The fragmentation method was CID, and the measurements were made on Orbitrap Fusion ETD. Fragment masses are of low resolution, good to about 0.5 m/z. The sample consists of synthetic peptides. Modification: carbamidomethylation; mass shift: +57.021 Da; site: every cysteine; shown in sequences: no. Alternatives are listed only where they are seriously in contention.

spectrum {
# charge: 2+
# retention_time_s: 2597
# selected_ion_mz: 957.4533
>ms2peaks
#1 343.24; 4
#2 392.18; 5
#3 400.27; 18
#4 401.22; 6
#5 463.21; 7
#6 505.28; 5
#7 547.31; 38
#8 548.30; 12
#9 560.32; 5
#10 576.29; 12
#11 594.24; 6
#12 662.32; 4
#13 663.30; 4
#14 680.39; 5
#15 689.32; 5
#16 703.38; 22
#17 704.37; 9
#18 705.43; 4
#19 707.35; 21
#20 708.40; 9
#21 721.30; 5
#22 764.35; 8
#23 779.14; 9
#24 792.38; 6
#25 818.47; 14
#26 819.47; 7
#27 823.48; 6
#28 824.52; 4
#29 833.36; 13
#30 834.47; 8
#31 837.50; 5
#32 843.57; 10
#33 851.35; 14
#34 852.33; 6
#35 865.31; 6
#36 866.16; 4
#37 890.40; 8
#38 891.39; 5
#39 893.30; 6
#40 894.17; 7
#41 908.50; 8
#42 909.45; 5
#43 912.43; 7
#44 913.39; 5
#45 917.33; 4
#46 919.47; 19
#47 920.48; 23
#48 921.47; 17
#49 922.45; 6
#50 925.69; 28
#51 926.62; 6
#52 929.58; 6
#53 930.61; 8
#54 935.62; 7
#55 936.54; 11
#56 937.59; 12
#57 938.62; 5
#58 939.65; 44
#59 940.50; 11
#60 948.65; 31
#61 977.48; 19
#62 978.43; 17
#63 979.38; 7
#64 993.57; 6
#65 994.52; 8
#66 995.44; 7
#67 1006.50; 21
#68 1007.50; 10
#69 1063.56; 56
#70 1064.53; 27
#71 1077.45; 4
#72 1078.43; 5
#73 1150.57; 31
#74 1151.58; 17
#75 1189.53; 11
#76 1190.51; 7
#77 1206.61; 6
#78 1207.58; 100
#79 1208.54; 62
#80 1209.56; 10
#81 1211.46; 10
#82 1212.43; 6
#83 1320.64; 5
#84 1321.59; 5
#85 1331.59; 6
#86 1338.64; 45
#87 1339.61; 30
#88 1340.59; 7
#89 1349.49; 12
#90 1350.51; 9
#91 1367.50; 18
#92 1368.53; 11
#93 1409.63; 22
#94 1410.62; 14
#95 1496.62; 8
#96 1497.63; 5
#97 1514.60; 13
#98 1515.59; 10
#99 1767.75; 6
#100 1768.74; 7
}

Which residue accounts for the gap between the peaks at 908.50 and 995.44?
Between the peaks lies a gap of 86.94, matching serine (S), for which the residue mass is 87.03.

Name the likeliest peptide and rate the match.
1) LDEFAMGSGSTDGVFGPVK	0.99

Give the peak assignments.
m/z 1207.58: y13
m/z 1208.54: y13 isotope
m/z 1063.56: y11
m/z 1338.64: y14
m/z 547.31: y5
m/z 948.65: parent-H2O++
m/z 1150.57: y12
m/z 1339.61: y14 isotope
m/z 1064.53: y11 isotope
m/z 703.38: y7
m/z 1409.63: y15
m/z 1006.50: y10
m/z 707.35: b6
m/z 977.48: b10-H2O
m/z 919.47: y9
m/z 1367.50: b14
m/z 400.27: y4
m/z 1151.58: y12 isotope
m/z 1410.62: y15 isotope
m/z 851.35: b8
m/z 818.47: y8
m/z 1514.60: b15
m/z 833.36: b8-H2O
m/z 576.29: b5
m/z 1349.49: b14-H2O
m/z 1368.53: b14 isotope
m/z 1189.53: y13-H2O
m/z 1007.50: y10 isotope
m/z 1515.59: b15 isotope
m/z 843.57: y17++
m/z 1211.46: b12
m/z 708.40: b6 isotope
m/z 779.14: y16++
m/z 1350.51: b14-H2O isotope
m/z 704.37: y7 isotope
m/z 908.50: b9
m/z 764.35: b7
m/z 1496.62: b15-H2O
m/z 890.40: b9-H2O
m/z 834.47: b8-H2O isotope
m/z 1768.74: b18 isotope
m/z 995.44: b10
m/z 819.47: y8 isotope
m/z 401.22: y4 isotope
m/z 1767.75: b18
m/z 1212.43: b12 isotope
m/z 852.33: b8 isotope
m/z 823.48: a8
m/z 1320.64: y14-H2O
m/z 1078.43: b11-H2O
m/z 689.32: b6-H2O
m/z 909.45: b9 isotope
m/z 505.28: b4
m/z 891.39: b9-H2O isotope
m/z 343.24: y3

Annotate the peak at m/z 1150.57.
The ion y12 gives the peak at m/z 1150.57; it corresponds to the last 12 residues (SGSTDGVFGPVK), charge 1+.

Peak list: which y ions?
y3, y4, y5, y7, y8, y9, y10, y11, y12, y13, y14, y15, y16 and y17.

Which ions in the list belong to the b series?
b4, b5, b6, b7, b8, b9, b10, b12, b14, b15 and b18.